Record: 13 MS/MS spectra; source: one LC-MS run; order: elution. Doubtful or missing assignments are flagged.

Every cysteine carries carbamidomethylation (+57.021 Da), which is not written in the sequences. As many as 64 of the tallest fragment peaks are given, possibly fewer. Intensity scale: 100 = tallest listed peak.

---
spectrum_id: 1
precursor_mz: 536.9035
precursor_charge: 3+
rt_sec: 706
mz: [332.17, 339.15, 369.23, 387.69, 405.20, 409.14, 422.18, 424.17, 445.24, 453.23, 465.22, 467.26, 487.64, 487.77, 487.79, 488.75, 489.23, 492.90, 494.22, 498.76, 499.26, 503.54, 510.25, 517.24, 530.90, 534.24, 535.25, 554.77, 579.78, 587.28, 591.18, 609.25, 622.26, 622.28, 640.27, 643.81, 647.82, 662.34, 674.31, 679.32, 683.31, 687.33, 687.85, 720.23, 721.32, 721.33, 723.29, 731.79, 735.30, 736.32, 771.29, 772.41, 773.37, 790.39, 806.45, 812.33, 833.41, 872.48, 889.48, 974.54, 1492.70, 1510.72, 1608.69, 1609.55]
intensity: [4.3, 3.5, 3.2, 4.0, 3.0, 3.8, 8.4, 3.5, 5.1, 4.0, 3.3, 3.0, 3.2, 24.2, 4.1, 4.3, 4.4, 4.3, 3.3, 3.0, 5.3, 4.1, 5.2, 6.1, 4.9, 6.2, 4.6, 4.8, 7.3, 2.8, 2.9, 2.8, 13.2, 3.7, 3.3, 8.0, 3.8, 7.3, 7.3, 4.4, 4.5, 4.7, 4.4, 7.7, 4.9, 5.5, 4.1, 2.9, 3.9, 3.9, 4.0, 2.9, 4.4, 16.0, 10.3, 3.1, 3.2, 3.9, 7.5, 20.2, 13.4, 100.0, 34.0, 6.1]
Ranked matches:
  HSGAS(+79.97)AEVQKEEEK: 95%
Elemental formula: C62H102N19O29P | Precursor neutral mass: 1607.689 Da
Annotation: 405.20: y3; 534.24: y4; 662.34: y5; 790.39: y6; 889.48: y7; 736.32: y13++; 720.23: b7; 731.79: b13++; 773.37: y6-NH3; 579.78: y10-H3PO4++; 643.81: y12-H3PO4++; 687.33: y13-H3PO4++; 422.18: b5-H3PO4; 622.26: b7-H3PO4; 721.33: b8-H3PO4; 723.29: b13-NH3++; 530.90: prec-H2O+++; 1608.69: prec

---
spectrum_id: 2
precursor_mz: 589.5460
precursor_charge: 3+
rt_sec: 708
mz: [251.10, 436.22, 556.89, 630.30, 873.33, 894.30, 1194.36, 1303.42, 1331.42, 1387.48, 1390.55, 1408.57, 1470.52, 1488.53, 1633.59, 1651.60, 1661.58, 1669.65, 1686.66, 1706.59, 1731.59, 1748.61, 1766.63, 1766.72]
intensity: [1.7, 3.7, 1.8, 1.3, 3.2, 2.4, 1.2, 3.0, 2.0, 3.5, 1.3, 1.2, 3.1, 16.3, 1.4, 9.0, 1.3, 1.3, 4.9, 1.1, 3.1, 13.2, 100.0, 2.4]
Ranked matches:
  DYTY(+79.97)RDY(+79.97)GHSSSR: 70%
  DY(+79.97)TYRDY(+79.97)GHSSSR: 25%
Too few site-determining ions to place the modification firmly.
Precursor neutral mass: 1765.616 Da
Annotation for the leading candidate: 436.22: y4; 630.30: y6; 873.33: y7; 1387.48: y10; 1488.53: y11; 1651.60: y12; 894.30: b6; 1194.36: b8; 1331.42: b9; 1470.52: y11-H2O; 1633.59: y12-H2O; 251.10: a2; 1303.42: a9; 556.89: prec-H3PO4+++; 1766.63: prec

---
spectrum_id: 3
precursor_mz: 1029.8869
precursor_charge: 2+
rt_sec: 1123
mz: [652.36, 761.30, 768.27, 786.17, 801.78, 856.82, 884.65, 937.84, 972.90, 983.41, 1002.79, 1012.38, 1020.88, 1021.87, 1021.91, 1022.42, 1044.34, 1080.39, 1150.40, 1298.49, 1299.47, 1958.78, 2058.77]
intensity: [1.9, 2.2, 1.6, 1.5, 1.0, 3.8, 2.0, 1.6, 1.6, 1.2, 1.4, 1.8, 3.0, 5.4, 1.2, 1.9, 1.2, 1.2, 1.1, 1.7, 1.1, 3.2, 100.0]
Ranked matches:
  WCNSGSQEEGYSQY(+79.97)QR: 40%
  WCNSGSQEEGYS(+79.97)QYQR: 15%
Too few site-determining ions to place the modification firmly.
Precursor neutral mass: 2057.759 Da
Annotation for the leading candidate: 761.30: y5; 856.82: y14++; 1298.49: b11; 1020.88: prec-H2O++; 2058.77: prec

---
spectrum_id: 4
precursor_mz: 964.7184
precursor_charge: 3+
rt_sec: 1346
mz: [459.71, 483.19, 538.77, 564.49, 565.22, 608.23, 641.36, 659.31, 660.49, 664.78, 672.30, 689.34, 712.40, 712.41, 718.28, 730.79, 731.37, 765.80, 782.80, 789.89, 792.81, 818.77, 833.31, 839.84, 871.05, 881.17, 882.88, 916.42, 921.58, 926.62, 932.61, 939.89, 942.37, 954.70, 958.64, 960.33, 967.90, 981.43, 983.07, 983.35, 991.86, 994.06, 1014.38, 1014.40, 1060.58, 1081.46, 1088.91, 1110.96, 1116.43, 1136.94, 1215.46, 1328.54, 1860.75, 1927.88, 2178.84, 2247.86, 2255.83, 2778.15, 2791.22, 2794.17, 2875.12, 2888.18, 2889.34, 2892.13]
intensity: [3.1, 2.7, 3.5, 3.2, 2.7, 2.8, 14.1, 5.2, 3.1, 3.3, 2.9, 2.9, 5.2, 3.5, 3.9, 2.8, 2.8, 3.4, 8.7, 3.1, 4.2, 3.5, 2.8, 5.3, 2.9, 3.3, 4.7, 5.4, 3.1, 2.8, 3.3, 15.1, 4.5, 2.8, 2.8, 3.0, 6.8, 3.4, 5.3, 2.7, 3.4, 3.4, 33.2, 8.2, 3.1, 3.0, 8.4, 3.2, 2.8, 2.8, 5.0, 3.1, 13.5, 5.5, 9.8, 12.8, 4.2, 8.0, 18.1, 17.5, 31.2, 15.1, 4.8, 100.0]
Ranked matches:
  RGPNYTSGY(+79.97)GTNSELSNPSETES(+79.97)ER: 35%
  RGPNYTSGY(+79.97)GTNSELSNPSET(+79.97)ESER: 25%
  RGPNYTSGY(+79.97)GTNSELSNPS(+79.97)ETESER: 15%
Too few site-determining ions to place the modification firmly.
Precursor neutral mass: 2891.133 Da
Annotation for the leading candidate: 1014.38: y8; 1215.46: y10; 608.23: y10++; 1328.54: y11; 664.78: y11++; 689.34: b6; 718.28: b13++; 782.80: b14++; 882.88: b16++; 939.89: b17++; 916.42: y8-H3PO4; 672.30: b6-NH3; 1116.43: b10-NH3; 1860.75: b17-H2O; 2892.13: prec

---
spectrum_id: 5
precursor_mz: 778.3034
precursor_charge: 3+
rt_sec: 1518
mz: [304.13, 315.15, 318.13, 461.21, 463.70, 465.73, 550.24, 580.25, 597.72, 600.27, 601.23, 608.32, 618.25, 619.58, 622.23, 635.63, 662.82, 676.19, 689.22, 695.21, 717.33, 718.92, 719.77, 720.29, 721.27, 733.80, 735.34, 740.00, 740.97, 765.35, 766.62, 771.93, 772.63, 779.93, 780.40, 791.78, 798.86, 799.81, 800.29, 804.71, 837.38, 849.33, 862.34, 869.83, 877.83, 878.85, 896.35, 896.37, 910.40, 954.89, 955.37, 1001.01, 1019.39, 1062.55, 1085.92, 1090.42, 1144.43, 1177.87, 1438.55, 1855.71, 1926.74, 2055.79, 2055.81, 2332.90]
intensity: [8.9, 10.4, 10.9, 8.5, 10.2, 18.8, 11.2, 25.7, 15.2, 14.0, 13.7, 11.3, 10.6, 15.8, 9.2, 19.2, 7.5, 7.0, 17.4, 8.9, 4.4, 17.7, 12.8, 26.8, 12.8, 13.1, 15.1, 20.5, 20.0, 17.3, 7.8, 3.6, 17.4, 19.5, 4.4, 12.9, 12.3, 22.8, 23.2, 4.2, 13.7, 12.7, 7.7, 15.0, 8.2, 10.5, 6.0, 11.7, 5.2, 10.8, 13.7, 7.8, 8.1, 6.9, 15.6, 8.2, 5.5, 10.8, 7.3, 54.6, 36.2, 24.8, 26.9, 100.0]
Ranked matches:
  YNEATGVCPDGDECPY(+79.97)LHR: 90%
Elemental formula: C94H138N27O37PS2 | Precursor neutral mass: 2331.888 Da
Annotation: 765.35: y5; 1438.55: y11; 719.77: y11++; 849.33: y13++; 877.83: y14++; 1855.71: y15; 1926.74: y16; 2055.79: y17; 735.34: b7; 954.89: y16-H2O++; 955.37: y16-NH3++; 1019.39: y17-H2O++; 618.25: b6-H2O; 717.33: b7-H2O; 1090.42: b10-NH3; 772.63: prec-NH3+++; 2332.90: prec

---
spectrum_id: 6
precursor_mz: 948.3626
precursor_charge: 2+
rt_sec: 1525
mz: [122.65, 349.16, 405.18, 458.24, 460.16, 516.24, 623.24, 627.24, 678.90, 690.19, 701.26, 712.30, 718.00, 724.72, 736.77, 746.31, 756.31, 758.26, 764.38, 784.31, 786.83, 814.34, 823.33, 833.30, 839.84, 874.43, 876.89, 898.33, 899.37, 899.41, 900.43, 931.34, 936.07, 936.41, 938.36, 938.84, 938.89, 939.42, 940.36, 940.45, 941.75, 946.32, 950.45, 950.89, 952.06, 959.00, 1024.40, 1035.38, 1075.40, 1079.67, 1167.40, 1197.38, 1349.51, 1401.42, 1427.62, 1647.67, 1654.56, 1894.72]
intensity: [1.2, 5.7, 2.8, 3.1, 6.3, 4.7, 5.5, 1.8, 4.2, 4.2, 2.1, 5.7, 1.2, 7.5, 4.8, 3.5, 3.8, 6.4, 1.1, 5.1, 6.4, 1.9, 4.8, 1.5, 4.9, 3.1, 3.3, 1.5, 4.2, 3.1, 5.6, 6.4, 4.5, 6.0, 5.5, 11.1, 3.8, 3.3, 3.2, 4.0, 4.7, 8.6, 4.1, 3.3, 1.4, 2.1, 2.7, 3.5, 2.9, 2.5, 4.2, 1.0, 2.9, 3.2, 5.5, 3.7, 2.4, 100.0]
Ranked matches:
  IQNTGDY(+79.97)YDLY(+79.97)GGEK: 80%
Precursor neutral mass: 1894.711 Da
Annotation: 746.31: y6; 1024.40: y8; 1654.56: y13; 1035.38: b8; 899.37: prec-H3PO4++

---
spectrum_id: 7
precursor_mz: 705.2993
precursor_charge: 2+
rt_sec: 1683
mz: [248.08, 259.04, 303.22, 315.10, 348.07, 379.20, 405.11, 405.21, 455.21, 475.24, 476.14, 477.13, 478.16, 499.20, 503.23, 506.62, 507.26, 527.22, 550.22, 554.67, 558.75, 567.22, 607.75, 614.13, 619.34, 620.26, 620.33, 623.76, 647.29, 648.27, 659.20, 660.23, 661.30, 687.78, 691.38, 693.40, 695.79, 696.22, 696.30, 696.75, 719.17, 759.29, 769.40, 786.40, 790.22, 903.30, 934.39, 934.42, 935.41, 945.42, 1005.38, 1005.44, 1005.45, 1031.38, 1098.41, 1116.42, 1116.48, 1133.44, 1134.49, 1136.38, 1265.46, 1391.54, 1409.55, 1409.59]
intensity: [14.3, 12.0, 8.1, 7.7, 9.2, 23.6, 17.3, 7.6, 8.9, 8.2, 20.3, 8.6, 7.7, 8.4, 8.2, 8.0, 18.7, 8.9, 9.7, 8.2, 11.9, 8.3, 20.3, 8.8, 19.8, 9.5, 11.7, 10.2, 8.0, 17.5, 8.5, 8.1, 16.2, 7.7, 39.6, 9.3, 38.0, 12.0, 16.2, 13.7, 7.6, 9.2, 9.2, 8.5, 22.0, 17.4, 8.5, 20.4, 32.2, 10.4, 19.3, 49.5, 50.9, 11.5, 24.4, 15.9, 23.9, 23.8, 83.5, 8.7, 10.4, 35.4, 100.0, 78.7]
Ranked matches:
  YLQTY(+79.97)GEWNR: 75%
  YLQT(+79.97)YGEWNR: 15%
Too few site-determining ions to place the modification firmly.
Precursor neutral mass: 1408.584 Da
Annotation for the leading candidate: 475.24: y3; 661.30: y5; 1005.38: y7; 1133.44: y8; 567.22: y8++; 623.76: y9++; 405.21: b3; 1116.42: y8-NH3; 696.30: prec-H2O++

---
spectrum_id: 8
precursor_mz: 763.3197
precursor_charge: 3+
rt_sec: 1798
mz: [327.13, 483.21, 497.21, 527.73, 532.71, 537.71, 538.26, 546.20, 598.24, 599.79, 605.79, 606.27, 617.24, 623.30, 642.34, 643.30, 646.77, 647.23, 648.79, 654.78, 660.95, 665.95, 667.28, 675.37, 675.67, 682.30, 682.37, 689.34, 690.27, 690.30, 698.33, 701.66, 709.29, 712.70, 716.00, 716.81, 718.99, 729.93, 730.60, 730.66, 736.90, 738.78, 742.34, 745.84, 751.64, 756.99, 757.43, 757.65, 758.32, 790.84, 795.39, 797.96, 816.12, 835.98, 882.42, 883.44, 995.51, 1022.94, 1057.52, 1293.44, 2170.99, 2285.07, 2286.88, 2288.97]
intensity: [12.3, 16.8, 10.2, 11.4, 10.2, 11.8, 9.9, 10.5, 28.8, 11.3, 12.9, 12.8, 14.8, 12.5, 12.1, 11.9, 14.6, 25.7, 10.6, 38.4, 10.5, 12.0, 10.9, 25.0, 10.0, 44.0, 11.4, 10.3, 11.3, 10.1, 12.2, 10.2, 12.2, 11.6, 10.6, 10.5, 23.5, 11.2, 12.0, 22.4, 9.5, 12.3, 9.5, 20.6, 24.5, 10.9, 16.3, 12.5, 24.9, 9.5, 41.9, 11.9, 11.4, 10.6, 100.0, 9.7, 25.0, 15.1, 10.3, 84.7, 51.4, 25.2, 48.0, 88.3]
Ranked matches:
  RTGS(+79.97)NISGAS(+79.97)SDISLDEQYK: 35%
  RTGS(+79.97)NIS(+79.97)GASSDISLDEQYK: 30%
  RT(+79.97)GSNISGAS(+79.97)SDISLDEQYK: 10%
  RT(+79.97)GSNIS(+79.97)GASSDISLDEQYK: 10%
Too few site-determining ions to place the modification firmly.
Precursor neutral mass: 2286.937 Da
Annotation for the leading candidate: 682.30: y5; 795.39: y6; 882.42: y7; 995.51: y8; 709.29: b6; 546.20: b10++; 1293.44: b12; 647.23: b12++; 497.21: b10-H3PO4++; 598.24: b12-H3PO4++; 654.78: b13-H3PO4++; 738.78: b14-NH3++; 730.66: prec-H3PO4+++; 757.65: prec-NH3+++

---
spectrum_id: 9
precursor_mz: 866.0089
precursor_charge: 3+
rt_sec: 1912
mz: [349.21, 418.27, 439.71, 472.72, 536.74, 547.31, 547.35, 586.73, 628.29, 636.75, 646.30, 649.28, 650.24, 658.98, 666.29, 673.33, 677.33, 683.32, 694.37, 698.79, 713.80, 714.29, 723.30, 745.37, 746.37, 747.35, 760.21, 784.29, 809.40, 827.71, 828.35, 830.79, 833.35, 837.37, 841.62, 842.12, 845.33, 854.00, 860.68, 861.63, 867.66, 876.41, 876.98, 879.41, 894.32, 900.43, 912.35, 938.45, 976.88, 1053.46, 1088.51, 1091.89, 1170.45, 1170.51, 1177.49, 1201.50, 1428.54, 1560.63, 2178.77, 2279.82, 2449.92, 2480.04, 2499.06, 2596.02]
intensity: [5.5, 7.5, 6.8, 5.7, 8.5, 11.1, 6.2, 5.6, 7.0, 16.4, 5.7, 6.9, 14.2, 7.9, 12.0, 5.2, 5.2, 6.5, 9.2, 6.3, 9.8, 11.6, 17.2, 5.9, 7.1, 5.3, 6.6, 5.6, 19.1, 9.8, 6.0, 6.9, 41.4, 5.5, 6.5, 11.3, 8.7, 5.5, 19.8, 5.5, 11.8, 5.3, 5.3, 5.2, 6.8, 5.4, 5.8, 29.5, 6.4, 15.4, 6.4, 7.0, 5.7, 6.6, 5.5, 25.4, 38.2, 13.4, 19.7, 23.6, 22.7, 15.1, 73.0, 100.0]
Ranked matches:
  NRPDYVS(+79.97)EEEEDDEDFETAVK: 99%
Elemental formula: C105H155N26O49P | Precursor neutral mass: 2595.005 Da
Annotation: 418.27: y4; 547.31: y5; 694.37: y6; 809.40: y7; 938.45: y8; 1053.46: y9; 649.28: y11++; 713.80: y12++; 646.30: b5; 745.37: b6; 912.35: b7; 1170.45: b9; 650.24: b10++; 1428.54: b11; 894.32: b14++; 2178.77: b17; 2279.82: b18; 2449.92: b20; 628.29: b5-H2O; 536.74: b9-H3PO4++; 1201.50: b10-H3PO4; 723.30: b12-H3PO4++; 1560.63: b13-H3PO4; 845.33: b14-H3PO4++; 833.35: prec-H3PO4+++; 2596.02: prec

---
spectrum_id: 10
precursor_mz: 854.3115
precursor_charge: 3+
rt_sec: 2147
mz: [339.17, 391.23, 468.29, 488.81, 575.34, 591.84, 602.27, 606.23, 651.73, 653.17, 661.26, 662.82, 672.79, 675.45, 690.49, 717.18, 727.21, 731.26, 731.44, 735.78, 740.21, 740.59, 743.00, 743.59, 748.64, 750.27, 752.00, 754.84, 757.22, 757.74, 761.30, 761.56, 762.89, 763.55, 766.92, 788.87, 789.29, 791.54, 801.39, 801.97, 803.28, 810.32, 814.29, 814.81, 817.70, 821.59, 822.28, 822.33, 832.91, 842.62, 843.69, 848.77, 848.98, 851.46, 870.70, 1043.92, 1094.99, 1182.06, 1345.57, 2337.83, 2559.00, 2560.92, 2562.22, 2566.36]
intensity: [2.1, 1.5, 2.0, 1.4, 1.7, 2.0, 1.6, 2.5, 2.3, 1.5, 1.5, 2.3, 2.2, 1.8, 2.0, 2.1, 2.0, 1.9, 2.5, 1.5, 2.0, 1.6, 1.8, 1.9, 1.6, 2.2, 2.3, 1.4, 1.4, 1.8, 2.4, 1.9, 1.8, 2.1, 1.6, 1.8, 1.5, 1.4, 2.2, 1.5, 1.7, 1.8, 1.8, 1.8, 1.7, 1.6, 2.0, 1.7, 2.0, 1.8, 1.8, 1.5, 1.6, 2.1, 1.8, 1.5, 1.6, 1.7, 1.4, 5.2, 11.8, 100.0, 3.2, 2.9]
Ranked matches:
  SHDEDSERCS(+79.97)DDGDNFFSFSK: 15%
  S(+79.97)HDEDSERCSDDGDNFFSFSK: 15%
  SHDEDSERCSDDGDNFFS(+79.97)FSK: 15%
  SHDEDSERCSDDGDNFFSFS(+79.97)K: 15%
Too few site-determining ions to place the modification firmly.
Precursor neutral mass: 2559.913 Da
Annotation for the leading candidate: 803.28: y13++; 757.22: b12++; 2560.92: prec

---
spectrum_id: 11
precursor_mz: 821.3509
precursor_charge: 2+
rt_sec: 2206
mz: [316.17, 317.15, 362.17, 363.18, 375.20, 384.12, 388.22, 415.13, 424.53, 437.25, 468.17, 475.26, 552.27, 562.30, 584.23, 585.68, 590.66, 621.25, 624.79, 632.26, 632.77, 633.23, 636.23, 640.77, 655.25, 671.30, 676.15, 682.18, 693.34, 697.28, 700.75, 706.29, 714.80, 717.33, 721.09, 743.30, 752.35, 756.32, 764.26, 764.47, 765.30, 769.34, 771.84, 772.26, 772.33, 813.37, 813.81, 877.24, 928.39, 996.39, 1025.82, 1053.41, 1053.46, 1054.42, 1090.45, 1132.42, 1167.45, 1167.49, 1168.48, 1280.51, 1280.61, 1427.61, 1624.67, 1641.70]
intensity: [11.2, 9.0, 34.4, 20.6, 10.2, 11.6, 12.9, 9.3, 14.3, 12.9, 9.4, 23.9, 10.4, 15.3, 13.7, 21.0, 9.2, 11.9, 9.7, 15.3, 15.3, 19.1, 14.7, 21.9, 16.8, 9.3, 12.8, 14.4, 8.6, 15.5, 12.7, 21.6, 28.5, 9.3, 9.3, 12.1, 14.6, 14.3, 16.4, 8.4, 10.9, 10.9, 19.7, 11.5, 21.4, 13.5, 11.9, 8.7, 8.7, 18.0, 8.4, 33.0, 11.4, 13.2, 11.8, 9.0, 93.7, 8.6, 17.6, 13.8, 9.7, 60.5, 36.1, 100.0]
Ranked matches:
  DVFLNGSY(+79.97)NDYVR: 98%
Elemental formula: C70H101N18O26P | Precursor neutral mass: 1640.687 Da
Annotation: 437.25: y3; 552.27: y4; 996.39: y7; 1053.41: y8; 1167.45: y9; 584.23: y9++; 1280.51: y10; 640.77: y10++; 1427.61: y11; 362.17: b3; 475.26: b4; 632.26: y10-NH3++; 1641.70: prec; 375.20: int FLN

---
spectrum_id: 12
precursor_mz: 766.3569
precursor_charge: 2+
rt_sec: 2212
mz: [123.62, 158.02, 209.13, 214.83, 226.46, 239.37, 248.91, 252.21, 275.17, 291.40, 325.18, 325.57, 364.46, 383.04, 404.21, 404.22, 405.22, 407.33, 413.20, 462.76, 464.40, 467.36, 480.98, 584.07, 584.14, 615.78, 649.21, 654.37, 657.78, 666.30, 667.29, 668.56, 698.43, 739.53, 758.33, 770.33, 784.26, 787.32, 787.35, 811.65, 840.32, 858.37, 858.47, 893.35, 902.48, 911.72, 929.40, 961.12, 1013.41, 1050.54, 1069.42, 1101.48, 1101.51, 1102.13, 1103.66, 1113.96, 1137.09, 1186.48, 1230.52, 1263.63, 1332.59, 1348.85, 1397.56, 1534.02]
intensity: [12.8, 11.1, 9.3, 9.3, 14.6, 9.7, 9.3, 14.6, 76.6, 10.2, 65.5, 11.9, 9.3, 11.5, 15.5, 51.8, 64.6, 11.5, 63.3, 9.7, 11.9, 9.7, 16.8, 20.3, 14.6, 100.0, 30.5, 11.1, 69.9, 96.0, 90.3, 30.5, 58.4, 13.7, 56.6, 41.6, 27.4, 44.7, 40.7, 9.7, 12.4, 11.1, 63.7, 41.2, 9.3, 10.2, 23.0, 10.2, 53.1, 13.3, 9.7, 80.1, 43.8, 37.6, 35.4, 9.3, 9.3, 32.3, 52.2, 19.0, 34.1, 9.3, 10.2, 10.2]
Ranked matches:
  SLTEY(+79.97)LQNVEQK: 99%
Elemental formula: C63H103N16O26P | Precursor neutral mass: 1530.699 Da
Annotation: 275.17: y2; 404.21: y3; 858.47: y7; 1101.51: y8; 1230.52: y9; 615.78: y9++; 666.30: y10++; 787.32: b6; 657.78: y10-NH3++; 413.20: b4-H2O

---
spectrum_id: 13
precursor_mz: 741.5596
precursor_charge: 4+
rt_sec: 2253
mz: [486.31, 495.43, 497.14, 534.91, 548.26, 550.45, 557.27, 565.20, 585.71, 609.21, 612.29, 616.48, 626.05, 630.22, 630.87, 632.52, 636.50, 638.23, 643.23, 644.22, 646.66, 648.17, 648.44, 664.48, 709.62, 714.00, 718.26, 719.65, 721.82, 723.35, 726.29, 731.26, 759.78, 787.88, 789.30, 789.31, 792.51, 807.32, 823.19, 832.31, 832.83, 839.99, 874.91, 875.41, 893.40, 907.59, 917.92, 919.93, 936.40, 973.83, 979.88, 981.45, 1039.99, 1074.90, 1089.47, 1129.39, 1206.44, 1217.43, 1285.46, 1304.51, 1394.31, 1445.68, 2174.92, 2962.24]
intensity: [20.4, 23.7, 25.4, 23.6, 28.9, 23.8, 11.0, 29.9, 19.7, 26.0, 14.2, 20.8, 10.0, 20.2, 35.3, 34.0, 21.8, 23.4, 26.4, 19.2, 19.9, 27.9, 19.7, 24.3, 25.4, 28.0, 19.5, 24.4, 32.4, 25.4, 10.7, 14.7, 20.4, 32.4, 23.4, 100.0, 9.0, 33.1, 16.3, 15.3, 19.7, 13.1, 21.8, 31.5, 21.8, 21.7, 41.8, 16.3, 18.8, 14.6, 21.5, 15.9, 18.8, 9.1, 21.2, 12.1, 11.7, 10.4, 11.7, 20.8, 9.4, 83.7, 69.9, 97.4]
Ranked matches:
  ASHHIY(+79.97)PY(+79.97)SSSQDDEEWLRPVMR: 55%
Precursor neutral mass: 2962.209 Da
Annotation: 1445.68: y11; 723.35: y11++; 917.92: y15++; 612.29: y15+++; 2174.92: y17; 789.31: b6; 1129.39: b8; 565.20: b8++; 759.78: b12++; 1285.46: b10-H2O; 643.23: b10-H2O++

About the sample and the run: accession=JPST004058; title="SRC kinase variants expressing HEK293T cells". The material is from Homo sapiens. Conditions of this sample: strain: HEK293T; material: cell lysate; extract: TiO2 phosphopeptide enrichment. The sample was digested using trypsin.